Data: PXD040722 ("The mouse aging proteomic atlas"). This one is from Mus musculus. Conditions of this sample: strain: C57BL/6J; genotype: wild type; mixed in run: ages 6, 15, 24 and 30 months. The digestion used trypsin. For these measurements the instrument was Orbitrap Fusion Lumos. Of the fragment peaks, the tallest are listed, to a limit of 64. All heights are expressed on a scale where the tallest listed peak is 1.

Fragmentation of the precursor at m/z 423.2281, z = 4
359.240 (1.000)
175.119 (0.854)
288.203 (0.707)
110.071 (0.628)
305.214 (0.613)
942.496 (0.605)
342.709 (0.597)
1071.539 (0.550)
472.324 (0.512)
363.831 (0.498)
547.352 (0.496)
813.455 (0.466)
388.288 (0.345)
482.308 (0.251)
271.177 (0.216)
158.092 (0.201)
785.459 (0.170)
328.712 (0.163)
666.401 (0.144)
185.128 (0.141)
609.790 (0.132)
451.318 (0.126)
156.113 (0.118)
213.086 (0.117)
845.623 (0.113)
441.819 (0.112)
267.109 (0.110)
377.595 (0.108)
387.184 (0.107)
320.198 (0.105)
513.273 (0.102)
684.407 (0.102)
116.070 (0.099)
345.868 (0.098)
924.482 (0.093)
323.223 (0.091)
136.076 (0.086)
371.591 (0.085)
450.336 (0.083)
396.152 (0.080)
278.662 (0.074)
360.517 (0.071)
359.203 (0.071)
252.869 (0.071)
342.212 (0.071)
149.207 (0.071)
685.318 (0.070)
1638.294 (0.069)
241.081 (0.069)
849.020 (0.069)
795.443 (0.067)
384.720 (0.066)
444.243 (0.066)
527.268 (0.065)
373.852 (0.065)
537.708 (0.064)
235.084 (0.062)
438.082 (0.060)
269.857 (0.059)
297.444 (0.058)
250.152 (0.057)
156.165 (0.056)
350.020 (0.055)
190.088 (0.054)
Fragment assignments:
110.07  immonium H
158.09  y(1)-NH3
175.12  y(1)
185.13  internal-LA
267.11  internal-HE
271.18  y(2)-NH3
288.20  y(2)
305.21  cleaved tag
342.21  y(3)-NH3
342.71  b(3)^2+
359.24  y(3)
396.15  internal-HEE
472.32  y(4)
527.27  b(6)-H2O^2+
547.35  b(2)
609.79  b(7)^2+
666.40  b(3)-H2O
684.41  b(3)
785.46  a(4)
795.44  b(4)-H2O
813.46  b(4)
924.48  b(5)-H2O
942.50  b(5)
1071.54  b(6)
Proposed peptide: K[TMTpro]NHEEEM[Oxidation]LALR
Confidence: 0.98
Molecular formula: C65[13C]7H121N19[15N]2O23S
Theoretical neutral mass: 1688.8840 Da
Precursor mass error: -0.4 ppm
Share of listed intensity explained: 67%
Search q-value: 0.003